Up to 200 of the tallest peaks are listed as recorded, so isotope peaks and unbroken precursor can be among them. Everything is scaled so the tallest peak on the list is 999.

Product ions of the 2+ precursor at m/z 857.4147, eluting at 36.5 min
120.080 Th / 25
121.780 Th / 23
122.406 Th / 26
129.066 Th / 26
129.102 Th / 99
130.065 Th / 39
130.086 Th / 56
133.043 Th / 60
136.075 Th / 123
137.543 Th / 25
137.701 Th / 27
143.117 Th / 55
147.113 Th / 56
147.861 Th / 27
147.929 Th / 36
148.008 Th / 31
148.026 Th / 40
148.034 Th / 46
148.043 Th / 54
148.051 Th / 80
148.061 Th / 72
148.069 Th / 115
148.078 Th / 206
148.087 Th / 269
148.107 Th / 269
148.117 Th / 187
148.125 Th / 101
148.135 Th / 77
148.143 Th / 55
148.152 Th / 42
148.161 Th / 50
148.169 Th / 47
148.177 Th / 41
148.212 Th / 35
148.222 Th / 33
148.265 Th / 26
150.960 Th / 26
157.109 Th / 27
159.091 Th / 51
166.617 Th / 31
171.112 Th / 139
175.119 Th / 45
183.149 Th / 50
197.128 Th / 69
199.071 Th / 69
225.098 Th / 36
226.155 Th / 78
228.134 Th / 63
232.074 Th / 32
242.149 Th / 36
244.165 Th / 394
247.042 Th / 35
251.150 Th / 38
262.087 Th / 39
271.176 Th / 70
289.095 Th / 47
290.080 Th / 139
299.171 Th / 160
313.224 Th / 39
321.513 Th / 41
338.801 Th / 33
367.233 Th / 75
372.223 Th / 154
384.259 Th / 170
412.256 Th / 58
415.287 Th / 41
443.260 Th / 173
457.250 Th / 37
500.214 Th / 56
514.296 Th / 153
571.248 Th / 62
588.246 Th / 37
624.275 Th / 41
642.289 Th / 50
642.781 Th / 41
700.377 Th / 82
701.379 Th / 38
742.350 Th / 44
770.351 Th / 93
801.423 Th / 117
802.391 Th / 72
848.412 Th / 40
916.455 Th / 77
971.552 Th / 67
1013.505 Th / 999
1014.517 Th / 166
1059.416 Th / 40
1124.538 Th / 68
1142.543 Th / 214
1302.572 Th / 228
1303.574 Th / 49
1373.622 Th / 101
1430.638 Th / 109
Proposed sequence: LGLGAC[Carbamidomethyl]EPDTWAAGAPK 99%
Modified residues: carbamidomethylation on C6
Formula: C75H116N20O24S
Bonds covered: 14 of 16
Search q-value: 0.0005
Residues whose order the peaks leave open: L1-G2, G14-A15
Fragment ions: y1 147.113, y2 244.165, y4 372.223, y5 443.260, y6 514.296, y7 700.377, y8 801.423, y9 916.455, y10 1013.505, y11 1142.543, y12 1302.572, y13 1373.622, y14 1430.638, b2 171.112, b5 412.256, y1-H2O 129.102, y1-NH3 130.086, y2-H2O 226.155, y11-H2O 1124.538, y12-H2O++ 642.781, a2 143.117, a5 384.259, precursor-H2O++ 848.412, int(GA) 129.066, int(GLG) 228.134, int(AC[Carbamidomethyl]) 232.074, int(LGA) 242.149, int(C[Carbamidomethyl]E-CO) 262.087, int(GAC[Carbamidomethyl]) 289.095, int(C[Carbamidomethyl]E) 290.080, int(GLGA) 299.171, int(PDTW) 500.214, int(PDTWA) 571.248, int(PDTWAA) 642.289, immonium C(cam) 133.043, immonium W 159.091, y7 isotope 701.379, y10 isotope 1014.517, y12 isotope 1303.574

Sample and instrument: Enzymatic digestion was performed using trypsin. The instrument in this experiment was Orbitrap Fusion.